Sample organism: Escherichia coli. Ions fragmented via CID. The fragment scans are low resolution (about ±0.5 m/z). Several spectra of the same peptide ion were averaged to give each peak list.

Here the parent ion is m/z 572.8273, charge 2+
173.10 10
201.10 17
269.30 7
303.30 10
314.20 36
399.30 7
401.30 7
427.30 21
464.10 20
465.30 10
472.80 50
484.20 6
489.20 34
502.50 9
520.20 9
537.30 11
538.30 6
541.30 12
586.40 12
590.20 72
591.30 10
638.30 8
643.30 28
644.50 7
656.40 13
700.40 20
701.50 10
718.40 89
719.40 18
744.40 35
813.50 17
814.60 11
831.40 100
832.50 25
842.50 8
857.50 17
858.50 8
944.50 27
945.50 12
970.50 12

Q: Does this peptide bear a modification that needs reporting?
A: None.

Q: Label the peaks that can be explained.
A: y2 (303.30), y3 (489.20), y4 (590.20), y5 (718.40), y6 (831.40), y7 (944.50), y7++ (472.80), b2 (201.10), b3 (314.20), b4 (427.30), b6 (656.40), b7 (842.50), b8 (970.50), y5-H2O (700.40), y6-H2O (813.50), b5-H2O (537.30), b6-H2O (638.30), a2 (173.10), a4 (399.30), y4 isotope (591.30), y5-H2O isotope (701.50), y5 isotope (719.40), y6-H2O isotope (814.60), y6 isotope (832.50), y7 isotope (945.50)

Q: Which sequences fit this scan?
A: SLIIQTWQR - 99%

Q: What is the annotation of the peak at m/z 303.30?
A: The peak at m/z 303.30 is assigned to y2, which represents the last 2 residues (QR), charge 1+.

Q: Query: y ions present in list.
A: y2, y3, y4, y5, y6 and y7.

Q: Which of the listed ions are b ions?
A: b2, b3, b4, b6, b7 and b8.

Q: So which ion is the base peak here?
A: m/z 831.40 is labelled y6, which refers to the last 6 residues (IQTWQR), charge 1+.